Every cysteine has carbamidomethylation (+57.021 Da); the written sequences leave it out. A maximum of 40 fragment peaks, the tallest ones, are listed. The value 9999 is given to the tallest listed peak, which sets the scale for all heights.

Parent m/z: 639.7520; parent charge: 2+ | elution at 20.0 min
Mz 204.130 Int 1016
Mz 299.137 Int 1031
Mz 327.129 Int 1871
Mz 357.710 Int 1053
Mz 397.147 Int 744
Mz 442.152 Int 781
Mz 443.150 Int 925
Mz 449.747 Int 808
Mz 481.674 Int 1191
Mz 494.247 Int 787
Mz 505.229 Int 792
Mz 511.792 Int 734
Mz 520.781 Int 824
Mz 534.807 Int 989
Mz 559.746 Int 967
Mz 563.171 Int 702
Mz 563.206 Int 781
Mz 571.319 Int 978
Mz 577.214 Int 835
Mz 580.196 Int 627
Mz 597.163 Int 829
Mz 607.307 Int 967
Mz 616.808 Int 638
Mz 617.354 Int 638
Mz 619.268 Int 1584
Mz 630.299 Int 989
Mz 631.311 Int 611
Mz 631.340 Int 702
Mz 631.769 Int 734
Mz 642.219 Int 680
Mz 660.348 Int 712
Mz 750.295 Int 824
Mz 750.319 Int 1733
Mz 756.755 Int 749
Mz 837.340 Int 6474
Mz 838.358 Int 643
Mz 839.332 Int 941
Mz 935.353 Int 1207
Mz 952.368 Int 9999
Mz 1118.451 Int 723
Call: YYDSMNDDQK (prob. 99%)
Elemental formula: C53H75N13O22S
Calculated mass: 1277.4870 Da
Error: +1.9 ppm
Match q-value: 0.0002
Species: Candidatus Lokiarchaeum
Fragment assignments: {"y8+": 952.368, "y7+": 837.340, "b2+": 327.129, "y6+": 750.319, "y5+": 619.268, "y8-NH3+": 935.353, "a2+": 299.137, "y4+": 505.229, "b5-H2O+": 642.219}

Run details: Species: Candidatus Lokiarchaeum ossiferum. Mild formaldehyde crosslinking, detergent lysis, anti-Lokiactin or IgG magnetic-bead IP; on-bead LysC/trypsin digestion, C18 StageTips; nanoLC (Aurora C18, 60 min gradient) on timsTOF HT in DDA-PASEF mode; FragPipe label-free quantification. The sample: material: formaldehyde-crosslinked cell lysate; treatment: anti-Lokiactin antibody pull-down; extract: immunoprecipitation, on-bead digest. Proteins were cut into peptides with trypsin. The experiment used timsTOF HT as its mass spectrometer.